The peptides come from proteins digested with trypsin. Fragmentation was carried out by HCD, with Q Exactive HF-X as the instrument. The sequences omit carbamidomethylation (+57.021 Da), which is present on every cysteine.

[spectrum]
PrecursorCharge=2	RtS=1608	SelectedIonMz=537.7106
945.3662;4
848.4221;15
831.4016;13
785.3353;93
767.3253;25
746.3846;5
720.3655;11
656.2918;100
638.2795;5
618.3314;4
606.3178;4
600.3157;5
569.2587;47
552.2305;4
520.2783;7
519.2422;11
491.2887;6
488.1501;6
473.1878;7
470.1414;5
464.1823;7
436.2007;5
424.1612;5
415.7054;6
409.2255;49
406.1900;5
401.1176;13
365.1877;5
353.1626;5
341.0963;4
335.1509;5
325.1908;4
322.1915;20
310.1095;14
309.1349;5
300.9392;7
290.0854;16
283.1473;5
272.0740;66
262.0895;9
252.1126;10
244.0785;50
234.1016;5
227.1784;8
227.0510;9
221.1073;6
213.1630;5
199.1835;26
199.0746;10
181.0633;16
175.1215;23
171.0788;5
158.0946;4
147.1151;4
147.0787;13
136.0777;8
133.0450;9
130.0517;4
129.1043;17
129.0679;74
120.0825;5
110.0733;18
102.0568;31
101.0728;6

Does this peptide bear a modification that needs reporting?
Modifications to report: none.

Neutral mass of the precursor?
Take the m/z, subtract 1.00728, multiply what remains by 2, and you get 1073.407 Da.

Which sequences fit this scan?
1. ECESCSFR	99%

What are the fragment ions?
mz,ion
102.0568,a1
120.0825,imm F
133.0450,imm C(cam)
158.0946,y1-NH3
175.1215,y1
262.0895,a2
272.0740,b2-H2O
290.0854,b2
322.1915,y2
401.1176,b3-H2O
409.2255,y3
464.1823,y7-H2O++
473.1878,y7++
488.1501,b4-H2O
552.2305,y4-NH3
569.2587,y4
638.2795,y5-H2O
656.2918,y5
767.3253,y6-H2O
785.3353,y6
945.3662,y7

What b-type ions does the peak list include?
b2.

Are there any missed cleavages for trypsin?
None.

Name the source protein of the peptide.
Transcriptional repressor NrdR (nrdR, A0A1D2JZX9, Brochothrix thermosphacta), residues 30 to 37.

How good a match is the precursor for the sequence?
m/z calculated: 537.7026. Resulting error: +14.9 ppm.